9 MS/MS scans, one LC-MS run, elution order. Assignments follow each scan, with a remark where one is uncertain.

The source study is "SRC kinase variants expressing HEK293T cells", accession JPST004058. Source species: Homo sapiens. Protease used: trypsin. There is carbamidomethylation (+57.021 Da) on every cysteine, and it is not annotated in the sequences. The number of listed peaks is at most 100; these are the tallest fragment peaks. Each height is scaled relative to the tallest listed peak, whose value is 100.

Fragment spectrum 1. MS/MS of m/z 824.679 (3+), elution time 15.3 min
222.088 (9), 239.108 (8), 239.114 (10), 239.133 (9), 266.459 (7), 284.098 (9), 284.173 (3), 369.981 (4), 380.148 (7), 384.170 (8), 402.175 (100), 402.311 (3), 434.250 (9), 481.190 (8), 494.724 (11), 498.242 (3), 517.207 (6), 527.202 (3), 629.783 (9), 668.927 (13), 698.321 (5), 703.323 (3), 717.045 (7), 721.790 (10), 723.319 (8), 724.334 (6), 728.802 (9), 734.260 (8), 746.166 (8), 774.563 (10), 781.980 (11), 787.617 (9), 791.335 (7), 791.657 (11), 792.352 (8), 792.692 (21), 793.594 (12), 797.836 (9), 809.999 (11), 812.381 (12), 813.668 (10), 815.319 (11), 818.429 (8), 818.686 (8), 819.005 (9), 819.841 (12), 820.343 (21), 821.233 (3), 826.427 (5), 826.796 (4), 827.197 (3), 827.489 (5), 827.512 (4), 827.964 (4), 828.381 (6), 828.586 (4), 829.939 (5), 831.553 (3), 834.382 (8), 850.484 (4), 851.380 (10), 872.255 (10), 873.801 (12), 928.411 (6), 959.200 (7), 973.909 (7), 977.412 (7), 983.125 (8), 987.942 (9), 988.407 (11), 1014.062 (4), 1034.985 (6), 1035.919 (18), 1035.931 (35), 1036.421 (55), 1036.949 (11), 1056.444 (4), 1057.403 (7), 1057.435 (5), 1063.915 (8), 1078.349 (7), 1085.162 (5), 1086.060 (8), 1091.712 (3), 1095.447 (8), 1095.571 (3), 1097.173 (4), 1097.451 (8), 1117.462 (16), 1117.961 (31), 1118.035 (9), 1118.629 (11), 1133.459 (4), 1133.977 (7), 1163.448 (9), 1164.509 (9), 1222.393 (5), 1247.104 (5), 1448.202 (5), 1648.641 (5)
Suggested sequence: THYPAQQGEY[Phospho]QTHQPVY[Phospho]HK
Confidence in the match: 95%
Also possible: none
Molecular formula: C104H148N30O37P2
Theoretical neutral mass: 2471.0097 Da
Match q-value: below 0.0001
Taxon: Homo sapiens
Residues whose order the peaks leave open: T1-H2, P4-Q6, Q7-T12, P15-V16
Annotated peaks: b3+ (402.175) | y16++ (1035.931) | y17++ iso1 (1117.961) | y17++ (1117.462) | y7++ (494.724) | y12-NH3++ (815.319) | y10-H2O++ (721.790) | y6+ (851.380) | b2+ (239.114) | prec-NH3+++ (819.005) | b18++ (1163.448) | b3-H2O+ (384.170) | y5+ (723.319) | prec-H2O+++ (818.686) | b6+ (698.321) | y3+ (527.202) | y2+ (284.173)

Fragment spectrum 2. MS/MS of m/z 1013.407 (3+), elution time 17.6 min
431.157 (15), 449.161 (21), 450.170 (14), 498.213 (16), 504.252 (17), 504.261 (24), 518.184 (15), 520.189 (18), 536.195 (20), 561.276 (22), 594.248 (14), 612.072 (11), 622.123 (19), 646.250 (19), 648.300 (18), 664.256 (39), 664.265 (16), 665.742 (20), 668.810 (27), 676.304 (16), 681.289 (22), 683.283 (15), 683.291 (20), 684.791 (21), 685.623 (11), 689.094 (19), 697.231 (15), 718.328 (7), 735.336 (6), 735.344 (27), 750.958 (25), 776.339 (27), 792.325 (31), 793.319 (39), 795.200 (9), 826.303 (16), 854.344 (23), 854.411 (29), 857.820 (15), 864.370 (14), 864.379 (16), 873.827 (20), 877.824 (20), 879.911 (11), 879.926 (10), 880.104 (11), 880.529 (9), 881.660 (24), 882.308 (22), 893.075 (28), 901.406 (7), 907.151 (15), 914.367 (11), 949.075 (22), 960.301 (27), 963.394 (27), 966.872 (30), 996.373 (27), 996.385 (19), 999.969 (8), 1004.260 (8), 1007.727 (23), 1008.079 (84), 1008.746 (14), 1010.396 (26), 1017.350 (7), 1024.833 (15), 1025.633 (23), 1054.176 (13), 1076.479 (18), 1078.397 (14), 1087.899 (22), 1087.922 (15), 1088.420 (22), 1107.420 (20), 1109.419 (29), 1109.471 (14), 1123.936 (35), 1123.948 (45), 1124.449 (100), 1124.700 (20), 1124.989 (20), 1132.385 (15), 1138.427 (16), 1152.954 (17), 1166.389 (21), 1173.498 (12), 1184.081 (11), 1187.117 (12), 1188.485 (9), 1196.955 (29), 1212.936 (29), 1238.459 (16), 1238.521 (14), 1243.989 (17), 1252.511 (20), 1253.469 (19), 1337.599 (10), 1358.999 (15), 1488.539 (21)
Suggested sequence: [Gln->pyro-Glu]-QSSYSQQPY[Phospho]NNQGQQQNMESSGSQGGR
Confidence in the match: 99%
Also possible: none
Molecular formula: C117H177N40O52PS
Theoretical neutral mass: 3037.1894 Da
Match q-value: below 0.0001
Taxon: Homo sapiens
Residues whose order the peaks leave open: Q1-Y4, P8-Y9, N10-Q12, G13-Q14, S23-R27
Annotated peaks: y20++ iso1 (1124.449) | y20++ (1123.948) | b6+ (664.256) | b7+ (792.325) | prec-NH3+++ (1007.727) | y6+ (561.276) | b12+ (1488.539) | b4+ (449.161) | y13++ (683.291) | b5+ (536.195) | b6-H2O+ (646.250) | y7+ (648.300) | y5+ (504.252) | y10++ (498.213) | y9+ (864.379) | b4-H2O+ (431.157) | b9+ (1132.385) | b5-H2O+ (518.184) | y11+ (1109.471) | y8+ (735.336)

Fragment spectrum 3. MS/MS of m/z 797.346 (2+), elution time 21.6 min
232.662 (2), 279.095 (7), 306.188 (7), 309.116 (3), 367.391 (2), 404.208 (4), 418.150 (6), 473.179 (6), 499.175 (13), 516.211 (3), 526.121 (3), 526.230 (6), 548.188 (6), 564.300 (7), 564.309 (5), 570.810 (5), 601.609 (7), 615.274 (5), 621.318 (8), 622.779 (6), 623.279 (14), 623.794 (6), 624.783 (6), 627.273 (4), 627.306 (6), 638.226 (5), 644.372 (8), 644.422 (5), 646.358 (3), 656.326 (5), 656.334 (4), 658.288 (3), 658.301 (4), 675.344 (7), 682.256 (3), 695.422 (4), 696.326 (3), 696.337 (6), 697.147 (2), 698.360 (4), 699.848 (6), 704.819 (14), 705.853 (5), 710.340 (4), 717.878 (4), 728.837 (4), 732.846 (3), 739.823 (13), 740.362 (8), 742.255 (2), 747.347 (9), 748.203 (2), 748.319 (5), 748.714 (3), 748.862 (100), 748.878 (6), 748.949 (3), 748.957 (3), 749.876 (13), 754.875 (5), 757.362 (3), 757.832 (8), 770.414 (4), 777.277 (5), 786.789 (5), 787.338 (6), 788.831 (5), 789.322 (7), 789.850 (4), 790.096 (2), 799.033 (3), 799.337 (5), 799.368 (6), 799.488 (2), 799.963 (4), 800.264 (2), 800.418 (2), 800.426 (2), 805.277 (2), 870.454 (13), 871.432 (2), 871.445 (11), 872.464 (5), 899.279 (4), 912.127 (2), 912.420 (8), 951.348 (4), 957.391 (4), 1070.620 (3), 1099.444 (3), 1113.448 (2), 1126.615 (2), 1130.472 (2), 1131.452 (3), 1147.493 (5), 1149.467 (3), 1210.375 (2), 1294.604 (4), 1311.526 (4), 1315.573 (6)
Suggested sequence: DYAPPPRDYTY[Phospho]R
Confidence in the match: 55%
Also possible: DYAPPPRDY[Phospho]TYR (30%)
Annotated peaks for the leading candidate: b6-H2O+ (623.279) | y11++ (739.823) | b8+ (912.420) | b2+ (279.095) | y10+ (1315.573) | b5-H2O+ (526.230) | y9++ (622.779) | y2+ (418.150) | prec-NH3++ (788.831) | y8+ (1147.493) | y10++ (658.301) | y4+ (682.256) | y8-NH3+ (1130.472)

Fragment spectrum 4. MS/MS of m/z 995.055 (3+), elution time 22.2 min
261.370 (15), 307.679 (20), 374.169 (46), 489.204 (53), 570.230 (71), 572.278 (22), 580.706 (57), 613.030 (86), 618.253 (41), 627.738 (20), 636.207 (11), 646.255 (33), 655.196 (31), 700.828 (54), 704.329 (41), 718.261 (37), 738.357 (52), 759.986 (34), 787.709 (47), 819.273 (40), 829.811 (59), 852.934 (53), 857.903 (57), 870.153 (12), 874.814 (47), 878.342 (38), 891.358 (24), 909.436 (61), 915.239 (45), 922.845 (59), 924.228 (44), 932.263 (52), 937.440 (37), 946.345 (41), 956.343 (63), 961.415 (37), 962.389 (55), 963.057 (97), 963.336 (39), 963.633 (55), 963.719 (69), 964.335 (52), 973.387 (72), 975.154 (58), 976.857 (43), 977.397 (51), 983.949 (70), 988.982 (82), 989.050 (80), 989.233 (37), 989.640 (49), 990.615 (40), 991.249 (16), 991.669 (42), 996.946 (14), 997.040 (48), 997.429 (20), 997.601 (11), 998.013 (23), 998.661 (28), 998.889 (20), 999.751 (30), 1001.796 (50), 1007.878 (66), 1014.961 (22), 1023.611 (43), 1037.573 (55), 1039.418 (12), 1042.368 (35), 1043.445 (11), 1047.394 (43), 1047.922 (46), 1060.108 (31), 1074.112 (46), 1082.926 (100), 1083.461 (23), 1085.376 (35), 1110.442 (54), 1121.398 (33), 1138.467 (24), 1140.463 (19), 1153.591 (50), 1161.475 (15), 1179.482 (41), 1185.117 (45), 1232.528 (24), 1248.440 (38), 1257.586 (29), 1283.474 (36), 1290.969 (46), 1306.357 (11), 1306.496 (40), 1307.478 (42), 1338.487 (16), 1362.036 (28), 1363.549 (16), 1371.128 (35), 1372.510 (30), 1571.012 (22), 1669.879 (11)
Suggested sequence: MEIDESNAGSSKEEAGETS[Phospho]PADES[Phospho]GAPK
Confidence in the match: 35%
Also possible: MEIDESNAGSSKEEAGET[Phospho]SPADES[Phospho]GAPK (10%); MEIDESNAGSSKEEAGET[Phospho]S[Phospho]PADESGAPK (10%)
Annotated peaks for the leading candidate: y21++ (1082.926) | prec-H2O+++ (989.050) | b19-H2O++ (1007.878) | y17-H2O++ (922.845) | prec-H3PO4+++ (962.389) | b4+ (489.204) | b3+ (374.169) | y20++ (1047.394) | b5+ (618.253) | y26++ (1362.036) | b12-NH3+ (1232.528)

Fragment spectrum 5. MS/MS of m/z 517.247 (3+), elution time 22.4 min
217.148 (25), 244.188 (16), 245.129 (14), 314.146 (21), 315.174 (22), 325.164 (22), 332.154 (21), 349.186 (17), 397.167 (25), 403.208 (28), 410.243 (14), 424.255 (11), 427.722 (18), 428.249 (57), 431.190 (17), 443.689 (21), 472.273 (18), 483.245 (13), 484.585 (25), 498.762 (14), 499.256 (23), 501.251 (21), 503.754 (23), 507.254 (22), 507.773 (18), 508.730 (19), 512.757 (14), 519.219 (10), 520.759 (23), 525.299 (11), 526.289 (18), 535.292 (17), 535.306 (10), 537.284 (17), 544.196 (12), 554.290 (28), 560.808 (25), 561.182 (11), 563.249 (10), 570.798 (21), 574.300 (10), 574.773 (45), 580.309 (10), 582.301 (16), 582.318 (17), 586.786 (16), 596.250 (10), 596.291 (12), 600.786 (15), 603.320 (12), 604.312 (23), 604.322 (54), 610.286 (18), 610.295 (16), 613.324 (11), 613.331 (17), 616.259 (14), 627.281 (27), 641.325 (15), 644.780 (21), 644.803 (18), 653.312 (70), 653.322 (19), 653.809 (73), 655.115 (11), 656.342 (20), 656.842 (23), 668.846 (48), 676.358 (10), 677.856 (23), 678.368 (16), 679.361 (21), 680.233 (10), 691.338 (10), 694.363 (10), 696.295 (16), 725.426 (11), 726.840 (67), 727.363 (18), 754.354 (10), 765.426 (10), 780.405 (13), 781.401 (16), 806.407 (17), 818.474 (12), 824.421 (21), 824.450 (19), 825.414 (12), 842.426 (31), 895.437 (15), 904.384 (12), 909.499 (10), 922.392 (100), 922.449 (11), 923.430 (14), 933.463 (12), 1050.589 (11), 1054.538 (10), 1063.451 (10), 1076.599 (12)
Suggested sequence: no confident match

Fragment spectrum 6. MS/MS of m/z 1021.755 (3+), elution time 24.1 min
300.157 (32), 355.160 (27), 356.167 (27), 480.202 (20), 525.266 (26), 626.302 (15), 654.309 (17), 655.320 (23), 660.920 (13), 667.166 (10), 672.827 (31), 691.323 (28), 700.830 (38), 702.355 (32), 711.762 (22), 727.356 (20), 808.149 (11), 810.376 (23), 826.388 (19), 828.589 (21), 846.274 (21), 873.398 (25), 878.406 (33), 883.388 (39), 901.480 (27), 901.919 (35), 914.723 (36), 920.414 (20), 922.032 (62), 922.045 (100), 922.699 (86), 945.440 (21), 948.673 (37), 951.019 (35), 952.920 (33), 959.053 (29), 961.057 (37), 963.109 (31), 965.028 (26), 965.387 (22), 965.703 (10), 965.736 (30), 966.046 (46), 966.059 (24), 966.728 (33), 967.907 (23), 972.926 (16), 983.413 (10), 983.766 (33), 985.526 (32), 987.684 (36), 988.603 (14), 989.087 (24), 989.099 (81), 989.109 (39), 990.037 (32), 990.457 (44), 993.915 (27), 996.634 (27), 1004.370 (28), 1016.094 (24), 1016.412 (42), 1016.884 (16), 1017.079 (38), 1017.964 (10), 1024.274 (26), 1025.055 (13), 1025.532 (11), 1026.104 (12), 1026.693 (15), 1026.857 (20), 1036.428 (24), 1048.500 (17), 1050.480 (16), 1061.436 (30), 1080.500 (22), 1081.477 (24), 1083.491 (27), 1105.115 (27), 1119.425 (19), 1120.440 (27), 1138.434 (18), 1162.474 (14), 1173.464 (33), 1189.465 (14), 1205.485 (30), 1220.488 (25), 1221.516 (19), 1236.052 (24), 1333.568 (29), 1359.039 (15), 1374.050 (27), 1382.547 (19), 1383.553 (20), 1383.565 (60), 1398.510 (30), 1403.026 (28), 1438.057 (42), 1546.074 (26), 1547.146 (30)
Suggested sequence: VAEPGAEATSSTGEES[Phospho]GS[Phospho]EHPPAVPMHNK
Confidence in the match: 35%
Also possible: VAEPGAEATSST[Phospho]GEES[Phospho]GSEHPPAVPMHNK (5%)
Annotated peaks for the leading candidate: prec-H3PO4+++ (989.099) | y26+++ (922.032) | y27-H2O++ (1438.057) | b3+ (300.157) | y22++ (1205.485) | y26-H3PO4++ (1333.568) | b12-H2O+ (1083.491) | y26-NH3++ (1374.050) | b6+ (525.266) | prec-NH3+++ (1016.094) | y20++ (1119.425) | y26++ (1382.547) | b9+ (826.388) | b7+ (654.309) | y5+ (626.302) | y18-H3PO4++ (983.413)

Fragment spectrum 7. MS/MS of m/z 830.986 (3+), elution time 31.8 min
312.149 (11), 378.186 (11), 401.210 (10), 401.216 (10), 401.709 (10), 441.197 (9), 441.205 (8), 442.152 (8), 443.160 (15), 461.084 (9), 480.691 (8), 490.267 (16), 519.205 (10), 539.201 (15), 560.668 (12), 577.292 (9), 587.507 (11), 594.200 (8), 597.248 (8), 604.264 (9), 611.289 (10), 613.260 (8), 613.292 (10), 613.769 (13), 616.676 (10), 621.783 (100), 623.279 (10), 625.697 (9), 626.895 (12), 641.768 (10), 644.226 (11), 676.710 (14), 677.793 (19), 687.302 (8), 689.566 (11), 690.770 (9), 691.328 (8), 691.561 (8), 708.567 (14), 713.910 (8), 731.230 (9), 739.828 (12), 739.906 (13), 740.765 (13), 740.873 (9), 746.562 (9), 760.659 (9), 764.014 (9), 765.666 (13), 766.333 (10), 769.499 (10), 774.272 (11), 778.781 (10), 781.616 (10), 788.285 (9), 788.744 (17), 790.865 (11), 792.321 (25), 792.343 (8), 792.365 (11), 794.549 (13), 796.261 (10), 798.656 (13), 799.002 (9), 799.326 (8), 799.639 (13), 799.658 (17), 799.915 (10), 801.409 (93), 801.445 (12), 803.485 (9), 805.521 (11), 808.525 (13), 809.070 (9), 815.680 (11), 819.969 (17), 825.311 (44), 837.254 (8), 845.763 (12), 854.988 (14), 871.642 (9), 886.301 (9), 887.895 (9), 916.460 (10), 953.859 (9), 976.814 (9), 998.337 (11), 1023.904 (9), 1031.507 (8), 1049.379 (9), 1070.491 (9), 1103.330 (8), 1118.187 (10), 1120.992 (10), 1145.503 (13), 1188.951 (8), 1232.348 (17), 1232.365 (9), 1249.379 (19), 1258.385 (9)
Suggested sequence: QHY[Phospho]LS[Phospho]SEDEPDDNPDVLDSR
Confidence in the match: 40%
Also possible: QHY[Phospho]LSS[Phospho]EDEPDDNPDVLDSR (25%); QHYLS[Phospho]S[Phospho]EDEPDDNPDVLDSR (20%)
Taxon: Homo sapiens
Annotated peaks for the leading candidate: y11++ (621.783) | y7+ (801.409) | prec-NH3+++ (825.311) | y12-NH3++ (677.793) | b9+ (1249.379) | b12++ (788.744) | b9-NH3+ (1232.348) | y4+ (490.267) | y10+ (1145.503) | b8++ (560.668) | b13++ (845.763) | y7++ (401.210) | y7++ iso1 (401.709) | b9-NH3++ (616.676) | b17-NH3++ (1049.379) | b11++ (731.230) | b13-NH3++ (837.254) | internal PDDN (442.152) | y11-NH3++ (613.260) | y14-H2O++ (799.326)

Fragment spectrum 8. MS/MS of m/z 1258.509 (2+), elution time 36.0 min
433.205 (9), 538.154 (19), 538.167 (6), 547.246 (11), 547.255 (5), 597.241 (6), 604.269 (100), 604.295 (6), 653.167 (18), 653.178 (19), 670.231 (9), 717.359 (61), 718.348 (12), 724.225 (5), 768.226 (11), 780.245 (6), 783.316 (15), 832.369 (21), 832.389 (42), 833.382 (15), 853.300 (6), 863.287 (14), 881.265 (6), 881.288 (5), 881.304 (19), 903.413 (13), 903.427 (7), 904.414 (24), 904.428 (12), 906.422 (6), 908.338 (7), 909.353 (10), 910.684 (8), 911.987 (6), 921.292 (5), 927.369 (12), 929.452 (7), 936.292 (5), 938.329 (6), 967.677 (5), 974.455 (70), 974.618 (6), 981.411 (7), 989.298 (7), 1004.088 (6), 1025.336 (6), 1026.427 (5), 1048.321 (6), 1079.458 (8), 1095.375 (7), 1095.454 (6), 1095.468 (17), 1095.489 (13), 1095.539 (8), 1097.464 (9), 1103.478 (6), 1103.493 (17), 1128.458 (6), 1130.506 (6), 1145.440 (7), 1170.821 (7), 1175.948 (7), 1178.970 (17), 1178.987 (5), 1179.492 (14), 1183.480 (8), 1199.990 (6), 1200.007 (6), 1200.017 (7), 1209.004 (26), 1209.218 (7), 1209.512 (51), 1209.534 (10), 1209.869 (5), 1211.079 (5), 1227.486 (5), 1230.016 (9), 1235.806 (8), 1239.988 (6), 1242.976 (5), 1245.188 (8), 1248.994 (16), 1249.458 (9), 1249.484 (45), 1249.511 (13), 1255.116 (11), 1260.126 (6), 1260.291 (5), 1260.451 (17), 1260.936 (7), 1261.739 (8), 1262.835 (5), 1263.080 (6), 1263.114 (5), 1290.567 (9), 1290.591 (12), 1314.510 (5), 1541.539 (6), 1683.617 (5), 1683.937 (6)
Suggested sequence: no reliable match

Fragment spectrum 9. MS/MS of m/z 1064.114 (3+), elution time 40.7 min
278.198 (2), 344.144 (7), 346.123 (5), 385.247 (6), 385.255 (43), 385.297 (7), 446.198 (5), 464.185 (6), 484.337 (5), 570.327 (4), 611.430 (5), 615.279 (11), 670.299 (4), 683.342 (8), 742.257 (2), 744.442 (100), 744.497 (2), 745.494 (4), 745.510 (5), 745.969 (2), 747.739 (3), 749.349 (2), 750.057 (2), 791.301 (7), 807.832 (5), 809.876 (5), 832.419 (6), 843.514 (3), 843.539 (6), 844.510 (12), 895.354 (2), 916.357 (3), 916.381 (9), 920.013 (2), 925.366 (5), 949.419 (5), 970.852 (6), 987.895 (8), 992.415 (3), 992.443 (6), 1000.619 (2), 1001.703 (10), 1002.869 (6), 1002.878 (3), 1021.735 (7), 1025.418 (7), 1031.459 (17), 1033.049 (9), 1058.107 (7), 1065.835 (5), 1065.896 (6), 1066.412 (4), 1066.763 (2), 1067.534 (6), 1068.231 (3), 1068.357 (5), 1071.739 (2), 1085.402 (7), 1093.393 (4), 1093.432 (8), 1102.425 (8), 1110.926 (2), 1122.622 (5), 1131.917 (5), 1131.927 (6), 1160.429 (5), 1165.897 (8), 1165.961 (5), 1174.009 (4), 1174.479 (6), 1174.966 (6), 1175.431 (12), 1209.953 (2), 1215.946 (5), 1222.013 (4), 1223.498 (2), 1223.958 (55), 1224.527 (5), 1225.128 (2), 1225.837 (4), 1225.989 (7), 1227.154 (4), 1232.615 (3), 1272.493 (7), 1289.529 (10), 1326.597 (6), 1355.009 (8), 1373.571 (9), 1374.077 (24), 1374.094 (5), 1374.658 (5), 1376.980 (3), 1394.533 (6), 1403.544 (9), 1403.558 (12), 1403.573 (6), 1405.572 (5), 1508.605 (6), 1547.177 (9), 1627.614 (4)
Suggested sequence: TDEVPAGGSRS[Phospho]EAEDEDDEDYVPYVPLR
Confidence in the match: 45%
Also possible: TDEVPAGGS[Phospho]RSEAEDEDDEDYVPYVPLR (25%); TDEVPAGGSRSEAEDEDDEDY[Phospho]VPYVPLR (20%)
Taxon: Homo sapiens
Annotated peaks for the leading candidate: y6+ (744.442) | b22++ (1223.958) | y3+ (385.255) | y24++ iso1 (1374.077) | prec-H3PO4+++ (1031.459) | y22++ (1289.529) | y24++ (1373.571) | b25++ (1403.544) | y11++ (683.342) | y18-NH3++ (1102.425) | b21-NH3++ (1165.897) | b23++ (1272.493) | prec-H2O+++ (1058.107) | b15++ (791.301) | internal DEV (344.144) | b18++ (970.852) | b25-H2O++ (1394.533) | b22-H3PO4++ (1174.966) | b27++ (1508.605) | b3+ (346.123) | b7+ (670.299) | internal PYVPL (570.327) | y7+ (843.514) | y10-H2O+ (1232.615) | b23-H3PO4++ (1223.498) | y18++ (1110.926)